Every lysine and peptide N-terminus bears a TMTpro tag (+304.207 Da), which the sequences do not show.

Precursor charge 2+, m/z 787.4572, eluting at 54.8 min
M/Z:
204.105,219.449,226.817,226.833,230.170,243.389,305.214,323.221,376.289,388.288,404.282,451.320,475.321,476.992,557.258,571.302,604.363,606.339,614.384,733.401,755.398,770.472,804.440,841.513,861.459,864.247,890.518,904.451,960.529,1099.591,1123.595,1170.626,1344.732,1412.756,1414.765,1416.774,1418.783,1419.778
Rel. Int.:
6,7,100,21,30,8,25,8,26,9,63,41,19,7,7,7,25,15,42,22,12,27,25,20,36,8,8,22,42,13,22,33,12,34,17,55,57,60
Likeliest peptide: VAEEAGVYK
Est. probability: 99%
Modifications: only the fixed ones | Chemical formula: C59[13C]14H118N12[15N]4O21 | Theoretical neutral mass: 1572.9009 Da | Mass error: -0.6 ppm | Bonds covered: 8 of 8 | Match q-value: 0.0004 | Measured neutral mass: 1572.900 Da | Order taken from the database: none
Peak annotations:
mz,ion
305.214,tag ion
376.289,a1
404.282,b1
451.320,y1
475.321,b2
604.363,b3
614.384,y2
733.401,b4
770.472,y4
804.440,b5
841.513,y5
861.459,b6
960.529,b7
1099.591,y7
1123.595,b8
1170.626,y8

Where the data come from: Cleaved with trypsin. Mass spectrometer used: Orbitrap Fusion Lumos.